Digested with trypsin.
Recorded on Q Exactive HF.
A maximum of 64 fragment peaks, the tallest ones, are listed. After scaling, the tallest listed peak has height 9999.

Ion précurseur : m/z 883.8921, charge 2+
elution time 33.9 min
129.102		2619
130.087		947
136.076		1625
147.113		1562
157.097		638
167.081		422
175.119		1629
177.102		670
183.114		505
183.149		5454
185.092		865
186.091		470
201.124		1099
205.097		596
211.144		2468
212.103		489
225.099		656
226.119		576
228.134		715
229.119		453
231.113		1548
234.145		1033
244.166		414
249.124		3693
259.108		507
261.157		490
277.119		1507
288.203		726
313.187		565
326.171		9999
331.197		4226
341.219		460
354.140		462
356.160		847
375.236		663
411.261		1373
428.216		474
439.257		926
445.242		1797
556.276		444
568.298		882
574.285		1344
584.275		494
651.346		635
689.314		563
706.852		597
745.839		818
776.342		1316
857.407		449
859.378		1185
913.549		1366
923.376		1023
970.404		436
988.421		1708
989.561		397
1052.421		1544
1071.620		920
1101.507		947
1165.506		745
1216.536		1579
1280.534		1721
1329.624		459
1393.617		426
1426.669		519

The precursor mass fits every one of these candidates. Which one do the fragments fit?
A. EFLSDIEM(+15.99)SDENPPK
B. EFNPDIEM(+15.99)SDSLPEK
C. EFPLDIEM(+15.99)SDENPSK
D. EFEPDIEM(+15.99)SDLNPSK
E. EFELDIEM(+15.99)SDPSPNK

C; EFPLDIEM(+15.99)SDENPSK.

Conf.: 99%
Fragment assignments: 129.102 = y1-H2O, 130.087 = y1-NH3, 147.113 = y1, 234.145 = y2, 249.124 = a2, 259.108 = b2-H2O, 277.119 = b2, 313.187 = y3-H2O, 326.171 = internal PLD, 331.197 = y3, 356.160 = b3-H2O, 428.216 = y4-NH3, 439.257 = internal PLDI, 445.242 = y4, 556.276 = y5-H2O, 568.298 = internal PLDIE, 574.285 = y5, 584.275 = b5-H2O, 689.314 = y6, 745.839 = y13^2, 776.342 = y7, 859.378 = y8-CH4SO, 923.376 = y8, 988.421 = y9-CH4SO, 1052.421 = y9, 1101.507 = y10-CH4SO, 1165.506 = y10, 1216.536 = y11-CH4SO, 1280.534 = y11, 1329.624 = y12-CH4SO, 1393.617 = y12, 1426.669 = y13-CH4SO